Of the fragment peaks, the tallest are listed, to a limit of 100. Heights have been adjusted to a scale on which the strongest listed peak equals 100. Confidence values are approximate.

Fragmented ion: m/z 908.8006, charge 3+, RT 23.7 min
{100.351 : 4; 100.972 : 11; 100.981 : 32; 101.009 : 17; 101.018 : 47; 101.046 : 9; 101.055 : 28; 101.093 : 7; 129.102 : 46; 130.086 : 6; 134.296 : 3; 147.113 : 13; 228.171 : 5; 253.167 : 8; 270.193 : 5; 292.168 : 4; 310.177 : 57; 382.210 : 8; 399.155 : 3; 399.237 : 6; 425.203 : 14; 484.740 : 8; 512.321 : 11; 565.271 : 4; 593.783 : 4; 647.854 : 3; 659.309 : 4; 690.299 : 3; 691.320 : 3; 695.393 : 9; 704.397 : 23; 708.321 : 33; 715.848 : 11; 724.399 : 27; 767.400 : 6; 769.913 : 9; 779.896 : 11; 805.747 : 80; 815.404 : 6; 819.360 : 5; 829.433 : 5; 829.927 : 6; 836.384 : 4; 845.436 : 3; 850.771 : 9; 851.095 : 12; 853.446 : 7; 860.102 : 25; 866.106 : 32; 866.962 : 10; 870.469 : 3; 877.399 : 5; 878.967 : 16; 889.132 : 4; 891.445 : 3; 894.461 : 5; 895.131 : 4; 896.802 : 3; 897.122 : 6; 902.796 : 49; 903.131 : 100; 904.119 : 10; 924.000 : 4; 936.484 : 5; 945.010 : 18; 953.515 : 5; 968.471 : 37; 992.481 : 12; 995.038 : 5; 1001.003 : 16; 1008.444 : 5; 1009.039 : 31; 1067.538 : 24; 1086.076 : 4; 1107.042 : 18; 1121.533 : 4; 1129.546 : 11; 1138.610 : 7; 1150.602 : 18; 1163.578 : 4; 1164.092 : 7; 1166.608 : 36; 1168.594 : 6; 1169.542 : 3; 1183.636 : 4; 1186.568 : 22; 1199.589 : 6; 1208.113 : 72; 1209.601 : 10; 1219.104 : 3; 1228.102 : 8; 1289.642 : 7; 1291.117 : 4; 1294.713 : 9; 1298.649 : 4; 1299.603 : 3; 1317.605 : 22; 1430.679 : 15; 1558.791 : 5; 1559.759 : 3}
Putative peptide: LREIPDEDVVKIMGHRQPGEDYK
Match probability: 0.99
Modifications: none
Mass error: +3.6 ppm
Intensity explained: 68%
Bonds covered: 19 of 22
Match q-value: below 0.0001
Protein's organism: Methanococcus maripaludis
Neutral mass: 2723.380 Da
Order taken from the database: L1-R2, P5-D6, P18-G19
Annotated peaks: 129.102 [y1-H2O]; 130.086 [y1-NH3]; 147.113 [y1]; 228.171 [int(VK)]; 253.167 [b2-NH3]; 270.193 [b2]; 292.168 [y2-H2O]; 310.177 [y2]; 382.210 [b3-NH3]; 399.155 [int(PGED)]; 399.237 [b3]; 425.203 [y3]; 484.740 [b8^2+]; 512.321 [b4]; 565.271 [y9^2+]; 593.783 [y10^2+]; 647.854 [b11^2+]; 659.309 [y11^2+]; 695.393 [b12-H2O^2+]; 704.397 [b12^2+]; 708.321 [y6]; 715.848 [y12^2+]; 724.399 [b6]; 769.913 [b13^2+]; 779.896 [y13^2+]; 819.360 [y7-NH3]; 829.433 [y14^2+]; 829.927 [y14^2+ isotope]; 836.384 [y7]; 853.446 [b7]; 866.962 [b15^2+]; 878.967 [y15^2+]; 902.796 [precursor-H2O^3+]; 903.131 [precursor-NH3^3+]; 936.484 [y16^2+]; 945.010 [b16^2+]; 968.471 [b8]; 992.481 [y8]; 1001.003 [y17^2+]; 1009.039 [b17^2+]; 1067.538 [b9]; 1086.076 [b19^2+]; 1107.042 [y19^2+]; 1129.546 [y9]; 1138.610 [a10]; 1150.602 [b20^2+]; 1163.578 [y20^2+]; 1166.608 [b10]; 1169.542 [y10-NH3]; 1186.568 [y10]; 1199.589 [b21-NH3^2+]; 1208.113 [b21^2+]; 1219.104 [y21-H2O^2+]; 1228.102 [y21^2+]; 1289.642 [b22^2+]; 1294.713 [b11]; 1299.603 [y11-H2O]; 1317.605 [y11]; 1430.679 [y12]; 1558.791 [y13]

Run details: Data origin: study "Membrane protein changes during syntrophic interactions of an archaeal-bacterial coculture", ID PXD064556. Species in the dataset: Nitratidesulfovibrio vulgaris str. Hildenborough and Methanococcus maripaludis S2. Conditions of this sample: treatment: monoculture; material: whole cells; medium: CCMA medium, anaerobic, 37 °C; time: stationary phase. Proteins were proteolysed with trypsin. How were the spectra acquired? On Orbitrap Exploris 480, using HCD.